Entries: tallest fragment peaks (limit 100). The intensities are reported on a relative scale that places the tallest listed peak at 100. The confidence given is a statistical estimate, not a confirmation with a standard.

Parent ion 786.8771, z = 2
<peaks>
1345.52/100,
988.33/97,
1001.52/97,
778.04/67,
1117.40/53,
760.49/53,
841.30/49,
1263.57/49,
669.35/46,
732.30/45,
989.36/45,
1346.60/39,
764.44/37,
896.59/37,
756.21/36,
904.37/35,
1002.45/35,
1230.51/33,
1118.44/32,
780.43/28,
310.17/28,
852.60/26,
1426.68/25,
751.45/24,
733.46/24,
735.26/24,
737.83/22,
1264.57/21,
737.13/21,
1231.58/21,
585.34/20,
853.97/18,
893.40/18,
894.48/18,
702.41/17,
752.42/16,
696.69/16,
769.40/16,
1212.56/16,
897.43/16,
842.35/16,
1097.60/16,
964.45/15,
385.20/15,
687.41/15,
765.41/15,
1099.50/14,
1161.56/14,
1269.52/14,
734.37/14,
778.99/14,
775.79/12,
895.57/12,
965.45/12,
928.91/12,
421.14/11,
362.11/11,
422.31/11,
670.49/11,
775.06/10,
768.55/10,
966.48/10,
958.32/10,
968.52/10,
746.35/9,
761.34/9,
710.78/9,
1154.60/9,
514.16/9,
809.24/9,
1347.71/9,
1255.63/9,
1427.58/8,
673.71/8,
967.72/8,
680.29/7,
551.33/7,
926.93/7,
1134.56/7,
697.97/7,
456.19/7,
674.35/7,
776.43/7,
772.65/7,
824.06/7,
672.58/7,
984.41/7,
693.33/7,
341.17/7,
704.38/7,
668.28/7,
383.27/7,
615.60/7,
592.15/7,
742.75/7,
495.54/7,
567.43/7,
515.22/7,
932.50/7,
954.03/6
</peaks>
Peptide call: VKDLEFGDTEEYK 99%
PTMs: none | Elemental formula: C70H105N15O26 | Monoisotopic mass: 1571.7355 Da | Mass error: +2.6 ppm | Intensity explained: 45% | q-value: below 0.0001 | Protein: Transcription elongation factor GreA (greA, A0AAC9QTA2) | Protein positions: 98-110 | Organism: Eubacterium limosum | Measured neutral mass: 1571.740 Da | Residues the ladder does not order: V1-K2, G7-D8, T9-E10
Peak annotations:
* 1345.52 = y_11
* 988.33 = y_8
* 778.04 = p-H2O^2+
* 1117.40 = y_9
* 841.30 = y_7
* 1263.57 = b_11
* 669.35 = y_5
* 732.30 = b_6
* 989.36 = y_8 isotope
* 1346.60 = y_11 isotope
* 904.37 = b_8
* 1230.51 = y_10
* 1118.44 = y_9 isotope
* 310.17 = y_2
* 1426.68 = b_12
* 733.46 = b_6 isotope
* 1264.57 = b_11 isotope
* 1231.58 = y_10 isotope
* 585.34 = b_5
* 842.35 = y_7 isotope
* 421.14 = y_3-H2O or y_7^2+
* 670.49 = y_5 isotope
* 1427.58 = b_12 isotope
* 551.33 = y_4-NH3
* 1134.56 = b_10
* 456.19 = b_4
* 704.38 = a_6

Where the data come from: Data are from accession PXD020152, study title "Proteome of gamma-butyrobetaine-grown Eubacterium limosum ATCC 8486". Organism: Eubacterium limosum. Sample details: strain: ATCC 8486; genome: CP019962.1; material: cells; treatment: gamma-butyrobetaine as growth substrate; dose: 50 mM; medium: defined anaerobic low salt medium. Protease used: trypsin. Analysis was carried out on Orbitrap Fusion. Low-resolution MS/MS; allow 0.5 m/z on fragment masses.